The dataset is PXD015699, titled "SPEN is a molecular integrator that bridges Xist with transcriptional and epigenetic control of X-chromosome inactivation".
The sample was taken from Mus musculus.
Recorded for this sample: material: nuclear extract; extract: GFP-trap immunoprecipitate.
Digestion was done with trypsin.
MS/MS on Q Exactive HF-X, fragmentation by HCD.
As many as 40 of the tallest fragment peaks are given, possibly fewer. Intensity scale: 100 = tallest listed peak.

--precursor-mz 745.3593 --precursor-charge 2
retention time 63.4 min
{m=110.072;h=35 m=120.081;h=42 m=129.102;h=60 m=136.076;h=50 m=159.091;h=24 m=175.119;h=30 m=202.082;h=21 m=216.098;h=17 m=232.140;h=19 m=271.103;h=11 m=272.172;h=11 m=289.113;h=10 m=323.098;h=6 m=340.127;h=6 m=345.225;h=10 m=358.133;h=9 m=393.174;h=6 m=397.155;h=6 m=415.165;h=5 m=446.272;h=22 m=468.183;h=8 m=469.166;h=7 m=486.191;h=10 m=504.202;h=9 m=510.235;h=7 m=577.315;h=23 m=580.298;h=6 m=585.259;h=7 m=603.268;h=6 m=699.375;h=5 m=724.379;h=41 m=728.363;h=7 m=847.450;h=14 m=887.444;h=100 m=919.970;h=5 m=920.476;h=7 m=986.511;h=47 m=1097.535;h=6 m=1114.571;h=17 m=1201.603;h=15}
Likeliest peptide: SGGSSQVYFMTLGR
Est. probability: 99%
Alternatives: -
Molecular formula: C64H100N18O21S
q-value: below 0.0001
Measured neutral mass: 1488.704 Da
Order taken from the database: S1-G3
Peak annotations: 175.119 [y1+ +R]; 232.140 [y2+ +G]; 345.225 [y3+ +L]; 446.272 [y4+ +T]; 577.315 [y5+ +M]; 724.379 [y6+ +F]; 887.444 [y7+ +Y]; 986.511 [y8+ +V]; 1114.571 [y9+ +Q]; 1201.603 [y10+ +S]; 202.082 [b3+ +SGG]; 289.113 [b4+ +S]; 504.202 [b6+ +SQ]; 603.268 [b7+ +V]; 1097.535 [y9-NH3+]; 271.103 [b4-H2O+]; 358.133 [b5-H2O+]; 486.191 [b6-H2O+]; 585.259 [b7-H2O+]; 216.098 [internal-SQ]; 120.081 [imm. F]; 136.076 [imm. Y]